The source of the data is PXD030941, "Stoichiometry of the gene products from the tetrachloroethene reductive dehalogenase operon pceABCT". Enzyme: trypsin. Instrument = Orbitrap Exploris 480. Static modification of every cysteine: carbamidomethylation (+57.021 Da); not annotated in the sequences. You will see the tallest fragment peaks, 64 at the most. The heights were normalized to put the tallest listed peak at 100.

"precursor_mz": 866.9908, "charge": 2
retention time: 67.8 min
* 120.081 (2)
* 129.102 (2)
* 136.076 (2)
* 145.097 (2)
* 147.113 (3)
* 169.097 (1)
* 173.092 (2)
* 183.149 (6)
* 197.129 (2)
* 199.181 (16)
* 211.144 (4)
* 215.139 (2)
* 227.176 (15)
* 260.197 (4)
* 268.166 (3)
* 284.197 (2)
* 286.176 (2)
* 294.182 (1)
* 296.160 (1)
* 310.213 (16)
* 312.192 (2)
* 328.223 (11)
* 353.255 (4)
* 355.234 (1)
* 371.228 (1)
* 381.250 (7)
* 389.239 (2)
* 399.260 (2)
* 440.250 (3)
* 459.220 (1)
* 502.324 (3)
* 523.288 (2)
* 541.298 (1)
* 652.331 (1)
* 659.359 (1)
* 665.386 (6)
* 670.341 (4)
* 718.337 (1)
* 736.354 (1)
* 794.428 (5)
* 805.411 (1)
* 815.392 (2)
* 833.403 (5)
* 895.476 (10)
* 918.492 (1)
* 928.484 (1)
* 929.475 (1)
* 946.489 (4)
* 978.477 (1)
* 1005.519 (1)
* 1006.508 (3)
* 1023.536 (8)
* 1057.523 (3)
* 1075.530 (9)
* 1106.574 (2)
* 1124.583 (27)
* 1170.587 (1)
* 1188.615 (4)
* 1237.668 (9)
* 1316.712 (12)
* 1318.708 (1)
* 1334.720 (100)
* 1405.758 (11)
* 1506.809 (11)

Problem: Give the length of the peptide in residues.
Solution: Peptide length = 15 residues.

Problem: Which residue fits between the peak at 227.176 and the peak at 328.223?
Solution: Here the gap is 101.047, a match for threonine (T) with its residue mass of 101.048.

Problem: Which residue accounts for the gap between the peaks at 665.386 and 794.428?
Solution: A residue mass of 129.043, that of glutamate (E), matches the observed gap of 129.042.

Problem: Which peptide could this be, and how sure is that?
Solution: LLTAPLTQTEYLELK
Estimated probability: 0.99

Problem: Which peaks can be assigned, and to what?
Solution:
m/z 1334.720: y11
m/z 1124.583: y9
m/z 310.213: b3-H2O
m/z 199.181: a2
m/z 227.176: b2
m/z 1316.712: y11-H2O
m/z 1405.758: y12
m/z 1506.809: y13
m/z 328.223: b3
m/z 895.476: y7
m/z 1237.668: y10
m/z 1023.536: y8
m/z 381.250: b4-H2O
m/z 183.149: int. PL-CO
m/z 665.386: y5
m/z 794.428: y6
m/z 211.144: int. PL
m/z 670.341: int. PLTQTE
m/z 260.197: y2
m/z 502.324: y4
m/z 1006.508: y8-NH3
m/z 147.113: y1
m/z 440.250: int. PLTQ
m/z 268.166: int. LTA-H2O
m/z 215.139: int. LT
m/z 312.192: int. PLT
m/z 129.102: y1-H2O
m/z 1106.574: y9-H2O
m/z 286.176: int. LTA
m/z 173.092: int. TA
m/z 389.239: y3
m/z 145.097: int. TA-CO
m/z 399.260: b4
m/z 136.076: imm Y
m/z 197.129: int. LT-H2O
m/z 371.228: y3-H2O
m/z 541.298: int. PLTQT
m/z 169.097: int. AP
m/z 294.182: int. PLT-H2O
m/z 1005.519: y8-H2O